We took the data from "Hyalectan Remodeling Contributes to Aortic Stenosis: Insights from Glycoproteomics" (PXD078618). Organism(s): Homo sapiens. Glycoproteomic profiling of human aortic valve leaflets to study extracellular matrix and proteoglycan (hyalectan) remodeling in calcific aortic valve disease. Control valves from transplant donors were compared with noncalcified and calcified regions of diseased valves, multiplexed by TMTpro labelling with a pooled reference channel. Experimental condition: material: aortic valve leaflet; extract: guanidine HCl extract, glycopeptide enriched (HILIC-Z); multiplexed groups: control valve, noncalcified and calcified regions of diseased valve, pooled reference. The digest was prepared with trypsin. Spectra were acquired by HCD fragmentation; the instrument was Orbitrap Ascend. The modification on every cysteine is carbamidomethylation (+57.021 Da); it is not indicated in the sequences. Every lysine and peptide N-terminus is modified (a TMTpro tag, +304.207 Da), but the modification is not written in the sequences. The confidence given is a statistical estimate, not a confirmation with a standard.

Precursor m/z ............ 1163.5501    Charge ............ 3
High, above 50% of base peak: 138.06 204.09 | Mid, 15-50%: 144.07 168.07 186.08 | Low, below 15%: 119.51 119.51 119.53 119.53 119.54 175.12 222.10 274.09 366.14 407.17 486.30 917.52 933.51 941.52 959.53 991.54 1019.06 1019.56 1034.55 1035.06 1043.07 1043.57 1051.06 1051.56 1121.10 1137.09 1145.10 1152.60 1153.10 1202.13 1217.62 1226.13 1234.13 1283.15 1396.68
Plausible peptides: unassigned
Neutral mass: 3487.628 Da